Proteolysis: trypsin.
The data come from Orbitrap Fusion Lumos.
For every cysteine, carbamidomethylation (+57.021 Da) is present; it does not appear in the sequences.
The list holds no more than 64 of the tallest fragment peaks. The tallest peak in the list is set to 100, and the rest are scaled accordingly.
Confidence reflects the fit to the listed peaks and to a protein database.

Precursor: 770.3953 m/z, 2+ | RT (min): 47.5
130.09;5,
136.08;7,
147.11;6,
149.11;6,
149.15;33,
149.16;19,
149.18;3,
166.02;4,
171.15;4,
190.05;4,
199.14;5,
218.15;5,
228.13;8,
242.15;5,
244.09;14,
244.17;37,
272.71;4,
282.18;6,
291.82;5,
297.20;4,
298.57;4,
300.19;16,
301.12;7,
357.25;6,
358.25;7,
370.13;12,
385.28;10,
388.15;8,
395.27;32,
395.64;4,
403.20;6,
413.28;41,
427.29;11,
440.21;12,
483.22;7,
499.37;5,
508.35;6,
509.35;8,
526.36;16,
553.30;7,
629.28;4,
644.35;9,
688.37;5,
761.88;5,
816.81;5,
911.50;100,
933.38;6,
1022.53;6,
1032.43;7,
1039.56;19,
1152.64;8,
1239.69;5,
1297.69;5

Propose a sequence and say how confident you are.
{"NEGSLQPAVQIGNGR": "99%"}

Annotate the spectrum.
911.50 = y9, 1039.56 = y10, 244.09 = b2, 370.13 = b4-H2O, 644.35 = y6, 1152.64 = y11, 388.15 = b4, 301.12 = b3, 483.22 = b5-H2O, 1022.53 = y10-NH3, 403.20 = y4, 761.88 = precursor-NH3++, 1239.69 = y12, 629.28 = b6

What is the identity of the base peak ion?
The signal at m/z 911.50 corresponds to y9, namely the last 9 residues (PAVQIGNGR), charge 1+.

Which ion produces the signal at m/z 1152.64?
At m/z 1152.64: y11, corresponding to the last 11 residues (LQPAVQIGNGR), charge 1+.